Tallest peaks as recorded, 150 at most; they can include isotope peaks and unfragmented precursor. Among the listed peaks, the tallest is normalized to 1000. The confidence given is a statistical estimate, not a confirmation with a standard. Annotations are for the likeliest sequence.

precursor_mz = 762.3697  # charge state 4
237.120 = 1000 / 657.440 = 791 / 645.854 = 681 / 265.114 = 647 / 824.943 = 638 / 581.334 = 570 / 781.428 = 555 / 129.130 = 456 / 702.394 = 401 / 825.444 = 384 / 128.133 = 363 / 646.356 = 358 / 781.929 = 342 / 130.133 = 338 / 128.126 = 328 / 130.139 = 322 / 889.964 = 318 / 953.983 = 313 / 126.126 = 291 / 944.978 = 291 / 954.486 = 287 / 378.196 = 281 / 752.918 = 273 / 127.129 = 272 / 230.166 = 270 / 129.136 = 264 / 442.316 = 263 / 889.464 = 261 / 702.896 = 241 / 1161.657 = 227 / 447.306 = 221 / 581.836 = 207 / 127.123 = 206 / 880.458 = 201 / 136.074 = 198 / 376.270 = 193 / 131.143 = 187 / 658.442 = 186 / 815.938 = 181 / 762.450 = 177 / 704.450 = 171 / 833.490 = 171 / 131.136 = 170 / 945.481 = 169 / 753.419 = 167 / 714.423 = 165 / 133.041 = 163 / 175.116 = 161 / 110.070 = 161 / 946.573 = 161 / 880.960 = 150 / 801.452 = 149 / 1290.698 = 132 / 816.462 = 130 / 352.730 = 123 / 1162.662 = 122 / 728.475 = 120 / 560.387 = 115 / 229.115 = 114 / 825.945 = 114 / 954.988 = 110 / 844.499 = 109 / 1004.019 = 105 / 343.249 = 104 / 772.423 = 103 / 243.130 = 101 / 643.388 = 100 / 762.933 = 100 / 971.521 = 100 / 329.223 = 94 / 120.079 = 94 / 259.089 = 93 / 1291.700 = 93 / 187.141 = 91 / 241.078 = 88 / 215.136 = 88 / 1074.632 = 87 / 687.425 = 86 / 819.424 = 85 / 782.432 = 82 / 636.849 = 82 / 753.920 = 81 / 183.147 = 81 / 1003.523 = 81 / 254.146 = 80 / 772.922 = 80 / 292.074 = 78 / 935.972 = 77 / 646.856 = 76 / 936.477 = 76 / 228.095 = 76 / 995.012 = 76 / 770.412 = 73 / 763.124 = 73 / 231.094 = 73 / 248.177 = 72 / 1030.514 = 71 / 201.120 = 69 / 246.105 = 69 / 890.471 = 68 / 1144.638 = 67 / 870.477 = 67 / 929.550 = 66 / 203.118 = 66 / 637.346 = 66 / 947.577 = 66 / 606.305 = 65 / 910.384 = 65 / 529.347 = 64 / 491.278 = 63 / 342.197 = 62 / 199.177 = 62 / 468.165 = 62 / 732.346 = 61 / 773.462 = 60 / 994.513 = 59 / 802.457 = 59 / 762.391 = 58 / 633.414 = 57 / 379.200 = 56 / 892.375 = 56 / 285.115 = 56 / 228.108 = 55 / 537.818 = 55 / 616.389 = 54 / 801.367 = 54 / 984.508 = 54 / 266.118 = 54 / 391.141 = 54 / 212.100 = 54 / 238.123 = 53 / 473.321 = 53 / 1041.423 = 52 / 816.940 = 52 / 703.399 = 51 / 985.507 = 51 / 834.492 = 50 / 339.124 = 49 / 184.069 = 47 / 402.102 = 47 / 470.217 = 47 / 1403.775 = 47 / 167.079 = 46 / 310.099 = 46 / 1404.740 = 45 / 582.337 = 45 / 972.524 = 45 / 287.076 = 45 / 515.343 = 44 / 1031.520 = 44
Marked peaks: 175.116 = y_1 +R | 633.414 = y_3 +TK[+229.1629] | 704.450 = y_4 +A | 352.730 = y_4^2 | 833.490 = y_5 +E | 946.573 = y_6 +L | 1074.632 = y_7 +Q | 537.818 = y_7^2 | 1161.657 = y_8 +S | 581.334 = y_8^2 | 1290.698 = y_9 +E | 645.854 = y_9^2 | 1403.775 = y_10 +L | 702.394 = y_10^2 | 752.918 = y_11^2 +T | 781.428 = y_12^2 +G | 824.943 = y_13^2 +S | 889.464 = y_14^2 +E | 953.983 = y_15^2 +E | 1003.523 = y_16^2 +V | 265.114 = b_2 +TY | 378.196 = b_3 +L | 491.278 = b_4 +L | 606.305 = b_5 +D | 910.384 = b_8 +GSC[+57.0215] | 1041.423 = b_9 +M | 515.343 = y_2-NH3 | 616.389 = y_3-NH3 | 687.425 = y_4-NH3 | 816.462 = y_5-NH3 | 929.550 = y_6-NH3 | 1144.638 = y_8-NH3 | 636.849 = y_9-H2O^2 | 772.423 = y_12-H2O^2 | 815.938 = y_13-H2O^2 | 880.458 = y_14-H2O^2 | 944.978 = y_15-H2O^2 | 994.513 = y_16-H2O^2 | 732.346 = b_7-H2O | 892.375 = b_8-H2O | 237.120 = a_2 | 187.141 = int. TL-CO | 201.120 = int. LD-CO | 215.136 = int. TL | 228.095 = int. SGT-H2O | 229.115 = int. LD | 231.094 = int. EE-CO | 241.078 = int. EE-H2O | 243.130 = int. LE | 246.105 = int. SGT | 259.089 = int. EE | 292.074 = int. C[+57.0215]M | 342.197 = int. LLD | 391.141 = int. C[+57.0215]MV | 133.041 = Imm-C(cam) | 136.074 = Imm-Y | 230.166 = cleaved tag | 126.126 = tag reporter | 127.123 = tag reporter | 127.129 = tag reporter | 128.126 = tag reporter | 128.133 = tag reporter | 129.130 = tag reporter | 129.136 = tag reporter | 130.133 = tag reporter | 130.139 = tag reporter | 131.136 = tag reporter | 131.143 = tag reporter | 238.123 = a_2+i | 266.118 = b_2+i | 379.200 = b_3+i | 581.836 = y_8^2+i | 582.337 = y_8^2+2i | 637.346 = y_9-H2O^2+i | 646.356 = y_9^2+i | 646.856 = y_9^2+2i | 702.896 = y_10^2+i | 703.399 = y_10^2+2i | 753.419 = y_11^2+i | 753.920 = y_11^2+2i | 772.922 = y_12-H2O^2+i | 781.929 = y_12^2+i | 782.432 = y_12^2+2i | 825.444 = y_13^2+i | 825.945 = y_13^2+2i | 834.492 = y_5+i | 880.960 = y_14-H2O^2+i | 889.964 = y_14^2+i | 890.471 = y_14^2+2i | 945.481 = y_15-H2O^2+i | 947.577 = y_6+i | 954.486 = y_15^2+i | 954.988 = y_15^2+2i | 995.012 = y_16-H2O^2+i | 1004.019 = y_16^2+i | 1162.662 = y_8+i | 1291.700 = y_9+i
Putative IDs:
#1 TYLLDGSC[+57.0215]MVEESGTLESQLEATK[+229.1629]R [confident, 99%]
Modifications: carbamidomethylation on C8 and a TMT 6/10/11-plex tag on K24 | Precursor mass error: -11.2 ppm | Share of listed intensity explained: 77% | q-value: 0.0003 | Residues the ladder does not order: T1-Y2, G6-C8, T23-K24

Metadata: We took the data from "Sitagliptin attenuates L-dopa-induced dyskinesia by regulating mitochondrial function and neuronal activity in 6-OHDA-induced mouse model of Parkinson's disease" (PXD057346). The sample derives from Mus musculus. Conditions of this sample: run type: fraction series; material: striatum; mixed conditions: vehicle + L-dopa and sitagliptin + L-dopa; fraction: fraction 09. enzyme=trypsin. The peptide ions were fragmented by HCD; the mass spectrometer was Orbitrap Exploris 240.